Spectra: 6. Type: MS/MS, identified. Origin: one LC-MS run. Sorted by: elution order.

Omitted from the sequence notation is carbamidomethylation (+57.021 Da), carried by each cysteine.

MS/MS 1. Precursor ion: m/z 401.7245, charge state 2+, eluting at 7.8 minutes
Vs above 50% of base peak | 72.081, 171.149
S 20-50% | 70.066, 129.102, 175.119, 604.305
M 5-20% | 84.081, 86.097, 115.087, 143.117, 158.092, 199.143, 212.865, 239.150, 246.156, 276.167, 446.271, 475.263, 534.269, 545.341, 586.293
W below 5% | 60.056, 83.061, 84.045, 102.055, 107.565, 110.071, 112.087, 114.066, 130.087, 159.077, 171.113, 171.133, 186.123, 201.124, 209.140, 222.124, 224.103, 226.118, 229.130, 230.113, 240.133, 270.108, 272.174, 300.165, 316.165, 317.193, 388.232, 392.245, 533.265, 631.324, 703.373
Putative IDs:
  VVESAAAR (99%)
Precursor mass error: -0.0 ppm
Intensity explained: 63%
Peak labels: 72.08 V immonium, 84.05 E-H2O immonium, 102.06 E immonium, 112.09 R-NH3 immonium, 158.09 y1-NH3, 159.08 SA internal, 171.15 a2, 175.12 y1, 199.14 b2, 229.13 y2-NH3, 230.11 SAA internal, 246.16 y2, 300.17 y3-NH3, 317.19 y3, 388.23 y4, 475.26 y5, 586.29 y6-H2O, 604.31 y6, 703.37 y7

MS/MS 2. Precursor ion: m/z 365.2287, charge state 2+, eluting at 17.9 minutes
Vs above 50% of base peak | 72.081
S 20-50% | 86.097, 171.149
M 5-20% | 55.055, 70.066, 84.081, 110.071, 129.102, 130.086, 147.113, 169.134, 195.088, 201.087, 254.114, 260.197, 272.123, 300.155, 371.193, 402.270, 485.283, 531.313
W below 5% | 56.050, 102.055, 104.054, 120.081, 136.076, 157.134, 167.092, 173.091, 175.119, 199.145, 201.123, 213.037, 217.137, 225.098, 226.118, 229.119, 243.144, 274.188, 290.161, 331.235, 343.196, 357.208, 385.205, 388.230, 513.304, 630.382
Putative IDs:
  VVEAAIK (99%)
Precursor mass error: -0.5 ppm
Intensity explained: 75%
Source protein: 2-isopropylmalate synthase (leuA, A0A1I7N3Z1)
Peak labels: 72.08 V immonium, 84.08 K-NH3 immonium, 86.10 L/I immonium, 102.06 E immonium, 129.10 y1-H2O, 130.09 y1-NH3, 147.11 y1, 171.15 a2, 173.09 EA-CO internal, 199.15 b2, 201.09 EA internal, 201.12 VE-CO internal, 229.12 VE internal, 254.11 EAA-H2O internal, 260.20 y2, 272.12 EAA internal, 300.16 VEA internal, 331.24 y3, 371.19 VEAA internal, 385.21 EAAI internal, 402.27 y4, 513.30 y5-H2O, 531.31 y5, 630.38 y6

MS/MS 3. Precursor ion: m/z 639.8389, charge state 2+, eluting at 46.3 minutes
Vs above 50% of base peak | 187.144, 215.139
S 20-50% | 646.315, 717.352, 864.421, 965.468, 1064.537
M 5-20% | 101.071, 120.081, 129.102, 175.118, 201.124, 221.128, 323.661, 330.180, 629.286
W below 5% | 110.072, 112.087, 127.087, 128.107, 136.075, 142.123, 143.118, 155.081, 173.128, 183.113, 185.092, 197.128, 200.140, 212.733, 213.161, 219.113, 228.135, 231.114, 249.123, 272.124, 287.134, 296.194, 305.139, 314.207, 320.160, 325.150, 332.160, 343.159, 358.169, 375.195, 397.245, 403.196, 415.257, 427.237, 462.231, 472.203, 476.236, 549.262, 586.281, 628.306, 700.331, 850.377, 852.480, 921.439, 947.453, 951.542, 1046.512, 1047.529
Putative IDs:
  TIVTFAPSSAER (99%)
Precursor mass error: +1.3 ppm
Intensity explained: 86%
Peak labels: 112.09 R-NH3 immonium, 120.08 F immonium, 173.13 VT-CO internal, 175.12 y1, 183.11 VT-H2O internal, 185.09 PS internal, 187.14 a2, 197.13 b2-H2O, 201.12 VT internal, 213.16 IV internal, 215.14 b2, 219.11 FA internal, 221.13 TF-CO internal, 231.11 TF-H2O internal, 249.12 TF internal, 272.12 PSS internal, 287.13 y2-NH3, 296.19 b3-H2O, 314.21 b3, 320.16 TFA internal, 323.66 y6 2+, 343.16 APSS internal, 358.17 y3-NH3, 375.20 y3, 397.25 b4-H2O, 403.20 FAPS internal, 415.26 b4, 462.23 y4, 472.20 PSSAE internal, 549.26 y5, 628.31 y6-H2O, 629.29 y6-NH3, 646.32 y6, 700.33 y7-NH3, 717.35 y7, 864.42 y8, 947.45 y9-H2O, 965.47 y9, 1064.54 y10

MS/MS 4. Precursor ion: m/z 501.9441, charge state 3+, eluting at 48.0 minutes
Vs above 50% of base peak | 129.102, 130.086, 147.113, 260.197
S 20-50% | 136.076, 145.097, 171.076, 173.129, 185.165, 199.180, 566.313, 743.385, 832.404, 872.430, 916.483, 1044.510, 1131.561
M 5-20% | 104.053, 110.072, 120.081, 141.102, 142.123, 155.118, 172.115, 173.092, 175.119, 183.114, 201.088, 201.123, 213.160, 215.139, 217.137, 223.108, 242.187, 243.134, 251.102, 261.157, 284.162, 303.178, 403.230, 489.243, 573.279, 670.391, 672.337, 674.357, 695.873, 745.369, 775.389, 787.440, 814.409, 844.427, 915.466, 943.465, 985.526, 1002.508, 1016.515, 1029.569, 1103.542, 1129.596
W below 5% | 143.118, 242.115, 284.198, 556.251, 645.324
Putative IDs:
  ISTAPGRFDVAELK (90%)
Precursor mass error: +0.8 ppm
Intensity explained: 39%
Peak labels: 120.08 F immonium, 129.10 y1-H2O, 130.09 y1-NH3, 147.11 y1, 173.13 a2, 183.11 b2-H2O, 201.12 b2, 242.19 y2-H2O, 260.20 y2, 284.16 b3-H2O, 566.31 y10 2+, 573.28 PGRFD internal, 695.87 y13 2+
Likely interfering peptide: ILSYIEIGKGEGAR, 3+, precursor 502.62. Ions: 175.12 y1, 303.18 y3, 489.24 y5, 674.36 y7, 787.44 y8, 916.48 y9, 1029.57 y10

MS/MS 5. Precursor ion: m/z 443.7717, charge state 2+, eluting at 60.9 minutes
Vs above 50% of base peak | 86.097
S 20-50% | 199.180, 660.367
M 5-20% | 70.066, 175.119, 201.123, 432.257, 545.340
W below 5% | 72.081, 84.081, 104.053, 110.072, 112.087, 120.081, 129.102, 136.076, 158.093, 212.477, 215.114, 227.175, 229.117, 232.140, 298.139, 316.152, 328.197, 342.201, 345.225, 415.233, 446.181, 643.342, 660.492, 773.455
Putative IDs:
  LIDLSLGR (99%)
Precursor mass error: +0.5 ppm
Intensity explained: 89%
Peak labels: 86.10 L/I immonium, 112.09 R-NH3 immonium, 158.09 y1-NH3, 175.12 y1, 199.18 a2, 201.12 LS internal, 215.11 y2-NH3, 227.18 b2, 229.12 ID internal, 232.14 y2, 298.14 DLS-H2O internal, 316.15 DLS internal, 328.20 y3-NH3, 342.20 b3, 345.23 y3, 415.23 y4-NH3, 432.26 y4, 545.34 y5, 643.34 y6-NH3, 660.37 y6, 773.46 y7

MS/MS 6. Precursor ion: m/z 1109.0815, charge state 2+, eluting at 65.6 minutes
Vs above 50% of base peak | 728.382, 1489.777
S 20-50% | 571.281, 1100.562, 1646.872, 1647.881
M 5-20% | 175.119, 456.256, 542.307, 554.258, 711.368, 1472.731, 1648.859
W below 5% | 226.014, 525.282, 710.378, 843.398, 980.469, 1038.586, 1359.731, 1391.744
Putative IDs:
  RIGEDAIAVLQAHDWPGNVR (90%)
Precursor mass error: +1.5 ppm
Intensity explained: 94%
Peak labels: 175.12 y1, 456.26 b4, 525.28 y5-NH3, 542.31 y5, 554.26 b5-NH3, 571.28 b5, 711.37 y6-NH3, 728.38 y6, 843.40 y7, 980.47 y8, 1038.59 b10, 1100.56 parent-NH3 2+, 1472.73 b14-NH3, 1489.78 b14, 1646.87 y15, 1647.88 y15 isotope

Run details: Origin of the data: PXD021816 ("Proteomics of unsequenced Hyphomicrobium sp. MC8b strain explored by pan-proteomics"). Taxonomy: Hyphomicrobium sp. MC8b. Differential label-free shotgun proteomics of the unsequenced dichloromethane-degrading bacterium Hyphomicrobium sp. MC8b grown with dichloromethane or methanol as sole carbon source (five biological replicates each in the study), searched against a pan-proteome database of 13 Hyphomicrobium genomes. The aim was to identify proteins needed for dichloromethane degradation, notably the DcmA dehalogenase. Conditions of this sample: strain: MC8b; material: cells; medium: mineral minimal medium; time: exponential phase; genome: PRJEB40967. Digestion: trypsin. Instrument used: Q Exactive HF.